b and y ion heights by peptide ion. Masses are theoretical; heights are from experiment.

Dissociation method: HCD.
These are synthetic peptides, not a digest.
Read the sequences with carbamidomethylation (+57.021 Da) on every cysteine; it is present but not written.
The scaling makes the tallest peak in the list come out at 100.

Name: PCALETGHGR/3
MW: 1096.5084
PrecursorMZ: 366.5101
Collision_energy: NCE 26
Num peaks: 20
175.119 8 y1
185.103 25 y3^2
213.614 15 y4^2
232.140 42 y2
258.091 17 b2
264.138 24 y5^2
328.659 8 y6^2
329.128 21 b3
369.199 25 y3
385.201 17 y7^2
420.720 25 y8^2
426.221 46 y4
442.212 22 b4
500.735 100 y9^2
527.268 47 y5
571.254 11 b5
656.311 36 y6
729.324 2 b7
769.395 24 y7
840.432 5 y8

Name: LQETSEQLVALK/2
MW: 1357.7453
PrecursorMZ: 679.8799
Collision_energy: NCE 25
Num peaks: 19
147.113 12 y1
242.150 98 b2
260.197 8 y2
331.234 30 y3
371.193 26 b3
430.302 9 y4
472.240 6 b4
543.386 6 y5
623.338 17 y11^2
688.315 3 b6
800.488 9 y7
816.373 3 b7
887.520 25 y8
929.457 3 b8
988.567 40 y9
1028.526 4 b9
1117.610 100 y10
1212.647 1 b11
1245.668 2 y11

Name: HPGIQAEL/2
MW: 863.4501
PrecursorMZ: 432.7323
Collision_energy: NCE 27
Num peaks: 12
132.102 79 y1
235.119 45 b2
261.145 4 y2
267.145 36 b5^2
292.140 3 b3
302.664 11 b6^2
332.182 3 y3
367.185 2 b7^2
405.224 26 b4
533.283 68 b5
604.320 100 b6
733.363 84 b7

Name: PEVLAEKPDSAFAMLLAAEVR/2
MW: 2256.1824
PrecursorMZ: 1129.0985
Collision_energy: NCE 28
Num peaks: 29
175.119 5 y1
227.103 11 b2
274.187 7 y2
326.171 30 b3
403.230 1 y3
439.255 17 b4
474.267 4 y4
510.292 24 b5
545.304 6 y5
639.335 42 b6
658.388 2 y6
767.430 51 b7
771.472 2 y7
809.935 10 y15^2
874.456 4 y16^2
909.975 8 y17^2
966.517 14 y18^2
973.550 7 y9
979.509 9 b9
1016.051 15 y19^2
1191.655 2 y11
1278.688 14 y12
1355.684 1 b13
1393.714 4 y13
1486.725 1 b14
1490.767 100 y14
1618.862 15 y15
1747.905 6 y16
1818.942 2 y17

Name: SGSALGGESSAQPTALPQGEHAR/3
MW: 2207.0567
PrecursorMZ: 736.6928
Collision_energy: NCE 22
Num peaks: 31
145.061 2 b2
175.119 2 y1
232.093 5 b3
246.156 2 y2
303.130 16 b4
383.215 3 y3
397.699 17 y7^2
416.214 26 b5
454.241 5 y8^2
473.235 6 b6
512.258 2 y4
569.279 3 y5
588.810 17 y11^2
652.839 5 y12^2
659.299 7 b8
688.357 5 y13^2
731.873 8 y14^2
746.332 3 b9
775.390 15 y15^2
794.390 44 y7
839.911 7 y16^2
868.422 26 y17^2
896.932 100 y18^2
907.474 5 y8
953.474 21 y19^2
978.512 5 y9
988.993 3 y20^2
1032.459 11 b12
1176.612 16 y11
1301.597 4 b15
1414.681 3 b16

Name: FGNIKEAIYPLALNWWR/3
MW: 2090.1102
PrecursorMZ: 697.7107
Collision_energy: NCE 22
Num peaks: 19
175.119 11 y1
518.777 8 b9^2
528.293 100 y8^2
547.278 10 y3
567.303 28 b10^2
609.825 28 y9^2
623.845 14 b11^2
659.364 17 b12^2
661.320 34 y4
689.362 19 b6
715.906 6 b13^2
760.399 6 b7
766.406 7 y12^2
774.405 31 y5
845.442 38 y6
873.483 41 b8
958.526 12 y7
1036.546 50 b9
1055.578 39 y8

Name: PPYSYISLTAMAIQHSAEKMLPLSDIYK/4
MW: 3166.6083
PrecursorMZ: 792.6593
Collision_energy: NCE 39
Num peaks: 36
147.113 38 y1
195.113 9 b2
310.176 61 y2
358.176 33 b3
418.232 34 y7^2
423.260 26 y3
445.208 28 b4
538.287 36 y4
608.271 52 b5
625.319 43 y5
721.356 59 b6
738.403 20 y6
778.394 3 b21^3
808.388 50 b7
816.427 9 y14^2
816.427 9 y22^3
835.456 100 y7
880.456 4 y15^2
880.937 6 b16^2
921.472 17 b8
937.487 4 y25^3
948.540 13 y8
972.517 6 y17^2
1022.519 10 b9
1045.025 3 b19^2
1079.581 10 y9
1093.556 15 b10
1110.545 6 b20^2
1207.676 4 y10
1224.597 5 b11
1295.634 4 b12
1336.718 5 y11
1407.755 5 y12
1408.718 6 b13
1494.787 6 y13
1631.846 5 y14

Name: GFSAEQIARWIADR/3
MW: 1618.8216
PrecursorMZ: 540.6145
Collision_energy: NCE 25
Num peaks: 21
175.119 2 y1
205.097 10 b2
292.129 4 b3
361.183 4 y3
363.166 1 b4
408.727 2 y6^2
444.246 4 y7^2
474.267 1 y4
480.749 1 b9^2
500.788 3 y8^2
564.817 9 y9^2
573.788 1 b10^2
629.339 17 y10^2
630.330 3 b11^2
660.346 2 y5
664.857 21 y11^2
665.849 3 b12^2
708.373 100 y12^2
733.352 1 b7
960.490 1 b9
1146.569 1 b10

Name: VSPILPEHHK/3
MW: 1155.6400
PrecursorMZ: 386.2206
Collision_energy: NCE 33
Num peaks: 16
147.113 7 y1
187.108 35 b2
284.172 33 y2
324.167 17 y5^2
380.709 11 y6^2
397.245 1 b4
421.231 29 y3
437.245 2 b8^2
437.251 2 y7^2
485.777 6 y8^2
529.293 1 y9^2
550.273 8 y4
647.326 100 y5
760.410 40 y6
873.483 11 b8
873.494 11 y7